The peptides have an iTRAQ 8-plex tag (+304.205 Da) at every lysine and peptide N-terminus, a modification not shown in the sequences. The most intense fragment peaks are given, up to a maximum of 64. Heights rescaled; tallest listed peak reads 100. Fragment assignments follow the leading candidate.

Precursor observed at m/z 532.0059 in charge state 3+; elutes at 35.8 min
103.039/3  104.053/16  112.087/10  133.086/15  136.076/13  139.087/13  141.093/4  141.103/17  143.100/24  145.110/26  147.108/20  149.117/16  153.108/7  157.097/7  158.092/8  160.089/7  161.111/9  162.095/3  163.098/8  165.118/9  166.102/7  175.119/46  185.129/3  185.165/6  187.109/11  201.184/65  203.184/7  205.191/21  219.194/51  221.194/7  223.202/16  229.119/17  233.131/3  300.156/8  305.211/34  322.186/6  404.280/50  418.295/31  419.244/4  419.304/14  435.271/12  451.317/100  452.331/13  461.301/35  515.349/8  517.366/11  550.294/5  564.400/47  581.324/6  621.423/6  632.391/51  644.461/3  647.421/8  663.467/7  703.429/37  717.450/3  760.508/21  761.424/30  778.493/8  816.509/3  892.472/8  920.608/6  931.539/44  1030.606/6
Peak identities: 300.156 -> internal-LDA, 305.211 -> intact tag, 404.280 -> b1, 451.317 -> y1, 517.366 -> b2, 564.400 -> y2, 632.391 -> b3, 663.467 -> y3, 703.429 -> b4, 778.493 -> y4, 816.509 -> b5, 931.539 -> b6, 1030.606 -> b7
Candidate peptides:
1. VLDALDVIK | high
Modified residues: only the fixed ones
Monoisotopic mass: 1592.9963 Da
Error: -0.2 ppm
Bond coverage: 8 of 8
Observed mass: 1592.996 Da
Order taken from the database: none

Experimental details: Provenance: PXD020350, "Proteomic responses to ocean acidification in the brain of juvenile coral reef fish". Sample species: Acanthochromis polyacanthus. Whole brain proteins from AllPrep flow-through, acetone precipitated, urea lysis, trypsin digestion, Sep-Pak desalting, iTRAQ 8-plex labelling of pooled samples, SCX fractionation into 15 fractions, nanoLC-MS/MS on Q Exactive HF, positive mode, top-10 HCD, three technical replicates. Protein digestion was performed with trypsin. Which instrument? Q Exactive HF.